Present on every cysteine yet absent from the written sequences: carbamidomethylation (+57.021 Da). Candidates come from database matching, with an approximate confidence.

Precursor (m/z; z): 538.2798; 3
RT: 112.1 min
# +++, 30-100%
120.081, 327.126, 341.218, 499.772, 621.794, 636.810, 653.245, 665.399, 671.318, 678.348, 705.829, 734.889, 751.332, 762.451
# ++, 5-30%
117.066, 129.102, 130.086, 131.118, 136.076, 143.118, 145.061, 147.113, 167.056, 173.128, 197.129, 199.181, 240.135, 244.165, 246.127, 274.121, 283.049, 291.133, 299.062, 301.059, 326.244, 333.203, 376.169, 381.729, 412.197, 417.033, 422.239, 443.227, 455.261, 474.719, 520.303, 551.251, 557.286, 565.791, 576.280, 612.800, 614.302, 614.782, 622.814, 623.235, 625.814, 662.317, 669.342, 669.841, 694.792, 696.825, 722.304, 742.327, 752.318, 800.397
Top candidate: GSLLEDVVPPINPPK with a calcium ion in place of two protons (+37.947 Da) (unlocalised) (prob. 90%)
Neutral mass: 1611.818 Da
Fragment matches: y1 at 147.113, y2 at 244.165, y3 at 341.218, y4 at 455.261, y6 at 665.399, y6^2 at 333.203, y7 at 762.451, y7^2 at 381.729, y10^2 at 557.286, y12^2 at 678.348, y13^2 at 734.889, b2 at 145.061, b6 at 653.245, b7 at 752.318, y1-18 at 129.102, y1-17 at 130.086, y11-18^2 at 612.800, y12-18^2 at 669.342, y12-17^2 at 669.841, b3-18 at 240.135, a2 at 117.066, internal-PPIN at 422.239

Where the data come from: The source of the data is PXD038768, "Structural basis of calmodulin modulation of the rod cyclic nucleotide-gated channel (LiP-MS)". Derived from Bos taurus. The digesting enzyme was trypsin. Acquisition details: instrument Orbitrap Exploris 480, fragmentation HCD.